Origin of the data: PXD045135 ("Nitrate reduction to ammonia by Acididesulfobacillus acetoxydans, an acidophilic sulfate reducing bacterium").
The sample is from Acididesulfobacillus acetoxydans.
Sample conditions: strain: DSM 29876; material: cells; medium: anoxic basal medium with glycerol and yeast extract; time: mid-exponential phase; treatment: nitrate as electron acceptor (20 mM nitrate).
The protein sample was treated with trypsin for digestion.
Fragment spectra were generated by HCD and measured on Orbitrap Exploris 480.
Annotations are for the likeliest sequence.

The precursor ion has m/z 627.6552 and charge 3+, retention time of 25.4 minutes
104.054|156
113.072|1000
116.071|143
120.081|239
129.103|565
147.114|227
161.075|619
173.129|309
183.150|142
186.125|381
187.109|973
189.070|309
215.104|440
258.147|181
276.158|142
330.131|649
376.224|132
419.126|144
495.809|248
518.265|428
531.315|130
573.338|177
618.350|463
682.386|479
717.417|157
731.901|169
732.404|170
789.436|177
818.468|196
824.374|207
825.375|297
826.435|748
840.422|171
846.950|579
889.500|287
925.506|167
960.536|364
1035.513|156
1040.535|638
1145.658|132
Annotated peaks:
y1 +K 147.114
y2 +E 276.158
y5 +GVV 531.315
y6 +S 618.350
y7 +V 717.417
y8 +T 818.468
y9 +A 889.500
y10 +A 960.536
y12 +GK 1145.658
y12++ 573.338
y14++ +FA 682.386
y16++ +DV 789.436
y17++ +D 846.950
b2 +GM 189.070
b4 +DD 419.126
y1-H2O 129.103
y2-H2O 258.147
a2 161.075
Imm-M 104.054
Imm-F 120.081
Best candidate: GMDDVFAGKAATVSGVVEK (very strong, 99%)
Mods: none; Calculated monoisotopic mass: 1879.9350 Da; Explained intensity: 43%; Protein match: Heme-binding protein A (DEACI_2838, A0A8S0Y3K4); Protein's organism: Acididesulfobacillus acetoxydans; Precursor neutral mass: 1879.944 Da
Probably mixed in: DVDVSSYLTQK (2+), giving b2 215.104, b3 330.131, y3 376.224, y7 826.435, y8 925.506, y9 1040.535